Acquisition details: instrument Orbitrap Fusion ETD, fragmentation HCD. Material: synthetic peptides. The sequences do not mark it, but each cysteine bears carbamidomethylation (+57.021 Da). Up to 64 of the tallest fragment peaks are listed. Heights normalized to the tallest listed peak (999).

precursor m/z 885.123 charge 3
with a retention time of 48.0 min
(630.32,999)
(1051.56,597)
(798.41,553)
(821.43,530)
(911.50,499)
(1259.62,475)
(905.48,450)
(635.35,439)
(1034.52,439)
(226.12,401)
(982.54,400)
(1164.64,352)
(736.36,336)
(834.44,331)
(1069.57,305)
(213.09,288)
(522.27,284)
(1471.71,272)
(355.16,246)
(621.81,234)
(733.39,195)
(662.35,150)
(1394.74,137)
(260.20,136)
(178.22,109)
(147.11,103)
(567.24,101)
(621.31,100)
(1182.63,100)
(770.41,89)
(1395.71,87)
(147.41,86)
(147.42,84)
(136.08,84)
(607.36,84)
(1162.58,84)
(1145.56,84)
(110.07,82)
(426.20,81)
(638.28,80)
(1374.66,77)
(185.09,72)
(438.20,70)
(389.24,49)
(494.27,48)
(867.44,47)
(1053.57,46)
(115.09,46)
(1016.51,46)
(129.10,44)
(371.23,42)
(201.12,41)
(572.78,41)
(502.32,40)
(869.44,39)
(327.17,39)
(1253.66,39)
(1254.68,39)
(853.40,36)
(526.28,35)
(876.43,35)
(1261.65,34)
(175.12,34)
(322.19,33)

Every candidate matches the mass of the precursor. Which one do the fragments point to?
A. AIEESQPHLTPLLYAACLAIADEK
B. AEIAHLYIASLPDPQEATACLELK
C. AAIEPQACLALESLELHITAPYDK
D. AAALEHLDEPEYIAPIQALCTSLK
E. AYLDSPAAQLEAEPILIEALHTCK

B, that is, AEIAHLYIASLPDPQEATACLELK. Matched b and y ion counts: 1 for A, 22 for B, 2 for C, 4 for D and 1 for E.

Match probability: 0.99
Annotated peaks:
630.32,y_11++
1051.56,b_10-H2O+
798.41,b_7+
911.50,b_8+
1259.62,y_11+
905.48,y_8+
635.35,b_6+
1034.52,y_9+
226.12,int PQ
982.54,b_9+
1164.64,b_11-H2O+
736.36,y_13++
834.44,y_7+
1069.57,b_10+
213.09,int PD
522.27,b_5+
1471.71,y_13+
355.16,int PQE
621.81,y_11-NH3++
733.39,y_6+
662.35,y_5+
1394.74,b_13+
260.20,y_2+
147.11,y_1+
567.24,int PDPQE
621.31,y_11-H2O++
770.41,a_7+
136.08,immonium Y
607.36,a_6+
1162.58,y_10+
1145.56,y_10-NH3+
110.07,immonium H
426.20,int PQEA
638.28,int PDPQEA
1374.66,y_12+
185.09,int PD-CO
438.20,int PDPQ
389.24,y_3+
494.27,a_5+
1016.51,y_9-H2O+
129.10,y_1-H2O+
371.23,y_3-H2O+
201.12,int SL
572.78,y_10-H2O++
502.32,y_4+
526.28,b_10-H2O++
322.19,int IAH